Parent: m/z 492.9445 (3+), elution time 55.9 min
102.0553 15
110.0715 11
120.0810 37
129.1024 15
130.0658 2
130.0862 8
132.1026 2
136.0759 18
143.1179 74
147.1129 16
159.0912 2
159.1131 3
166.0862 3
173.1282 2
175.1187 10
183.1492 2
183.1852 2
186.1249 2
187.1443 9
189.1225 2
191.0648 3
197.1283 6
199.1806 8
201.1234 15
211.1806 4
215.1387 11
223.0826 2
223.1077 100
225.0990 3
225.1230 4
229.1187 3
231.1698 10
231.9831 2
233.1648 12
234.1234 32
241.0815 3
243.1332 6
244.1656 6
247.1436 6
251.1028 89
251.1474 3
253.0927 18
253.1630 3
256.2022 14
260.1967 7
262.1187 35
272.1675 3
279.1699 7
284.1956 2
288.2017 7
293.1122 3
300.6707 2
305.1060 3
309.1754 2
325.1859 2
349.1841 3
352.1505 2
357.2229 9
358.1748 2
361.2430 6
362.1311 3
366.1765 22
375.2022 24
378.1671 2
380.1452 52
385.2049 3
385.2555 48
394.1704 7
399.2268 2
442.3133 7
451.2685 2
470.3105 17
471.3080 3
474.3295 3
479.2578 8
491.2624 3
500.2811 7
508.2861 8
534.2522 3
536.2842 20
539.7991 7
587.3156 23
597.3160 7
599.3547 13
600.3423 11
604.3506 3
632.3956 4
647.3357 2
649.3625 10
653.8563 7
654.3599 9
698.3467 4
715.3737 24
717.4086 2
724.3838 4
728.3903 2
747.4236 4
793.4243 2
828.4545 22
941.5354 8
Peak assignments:
- 272.17: y2 +RP
- 385.26: y3 +I
- 500.28: y4 +D
- 587.32: y5 +S
- 715.37: y6 +Q
- 828.45: y7 +L
- 941.54: y8 +I
- 539.80: y9²⁺ +H
- 597.32: y10²⁺ +D
- 653.86: y11²⁺ +I
- 284.20: b2 +[Carbamidomethyl]-II
- 399.23: b3 +D
- 536.28: b4 +H
- 649.36: b5 +I
- 325.19: b5²⁺
- 698.35: y6-NH3
- 349.18: y6-H2O²⁺
- 143.12: a1
- 256.20: a2
- 508.29: a4
- 366.18: internal IDH
- 479.26: internal IDHI
- 110.07: imm H
- 654.36: y11²⁺ iso1
Leading candidate: [Carbamidomethyl]-IIDHILQSDIRP (very likely, 90%)
Monoisotopic mass: 1475.8096 Da | Cleavages seen: 10 of 11 | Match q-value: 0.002 | Protein match: Isopropylmalate dehydrogenase-like domain-containing protein (PSYICH_LOCUS4458, A0A9P0CR28) | Residues: 375-386 | Observed mass: 1475.812 Da | Order not shown by the fragments: R11-P12

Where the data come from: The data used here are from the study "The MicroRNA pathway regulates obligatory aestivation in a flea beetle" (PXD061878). Sample: Psylliodes chrysocephalus. Sample conditions: material: whole body, adult females (pool of 4). The digest was prepared with trypsin. Spectra were recorded on Q Exactive using HCD fragmentation.